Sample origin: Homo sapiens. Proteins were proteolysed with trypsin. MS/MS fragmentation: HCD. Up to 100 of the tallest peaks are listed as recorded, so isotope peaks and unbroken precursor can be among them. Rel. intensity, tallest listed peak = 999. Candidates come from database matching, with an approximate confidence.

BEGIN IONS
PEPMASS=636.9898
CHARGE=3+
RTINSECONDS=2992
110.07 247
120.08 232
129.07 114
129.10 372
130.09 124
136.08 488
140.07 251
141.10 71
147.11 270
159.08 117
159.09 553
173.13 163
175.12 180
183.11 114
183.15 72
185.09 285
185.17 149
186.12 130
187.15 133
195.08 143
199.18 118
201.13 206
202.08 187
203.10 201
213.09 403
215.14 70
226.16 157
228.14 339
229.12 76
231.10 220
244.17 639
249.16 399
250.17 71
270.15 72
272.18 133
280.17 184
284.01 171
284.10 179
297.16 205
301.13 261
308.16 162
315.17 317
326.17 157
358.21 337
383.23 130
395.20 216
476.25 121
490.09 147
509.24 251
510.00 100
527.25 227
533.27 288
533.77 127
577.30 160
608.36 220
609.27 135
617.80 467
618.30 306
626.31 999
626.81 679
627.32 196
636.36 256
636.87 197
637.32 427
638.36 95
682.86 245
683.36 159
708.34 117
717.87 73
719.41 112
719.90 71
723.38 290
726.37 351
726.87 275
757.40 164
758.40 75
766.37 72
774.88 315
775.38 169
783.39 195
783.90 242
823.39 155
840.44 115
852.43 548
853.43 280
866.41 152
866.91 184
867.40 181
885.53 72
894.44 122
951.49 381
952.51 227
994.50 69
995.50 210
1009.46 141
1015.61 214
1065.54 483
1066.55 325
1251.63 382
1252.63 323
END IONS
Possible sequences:
1. ETLNSIWNVEDHINPK [99%]
Modifications: none
Formula: C84H129N23O28
Calculated mass: 1907.9377 Da
Explained intensity: 62%
Cleavages seen: 13 of 15
Precursor neutral mass: 1907.948 Da
Interpreted peaks:
110.07  immonium H
129.10  y1-H2O
130.09  y1-NH3
147.11  y1
159.09  immonium W
173.13  internal SI-CO
183.11  internal SI-H2O
187.15  internal TL-CO
201.13  internal SI
202.08  internal NS
203.10  a2
213.09  b2-H2O
215.14  internal TL
226.16  y2-H2O
228.14  internal LN
229.12  internal VE
231.10  b2
244.17  y2
297.16  internal LNS-H2O
301.13  internal WN
315.17  internal LNS
326.17  b3-H2O
358.21  y3
476.25  y8^2
527.25  b5-H2O
533.27  y9^2
533.77  y9^2+i
608.36  y5
617.80  y10-NH3^2
618.30  y10-NH3^2+i
626.31  y10^2
626.81  y10^2+i
682.86  y11^2
717.87  y12-NH3^2
723.38  y6
726.37  y12^2
726.87  y12^2+i
774.88  y13-NH3^2
775.38  y13-NH3^2+i
783.39  y13^2
783.90  y13^2+i
852.43  y7
853.43  y7+i
951.49  y8
1065.54  y9
1066.55  y9+i
1251.63  y10
1252.63  y10+i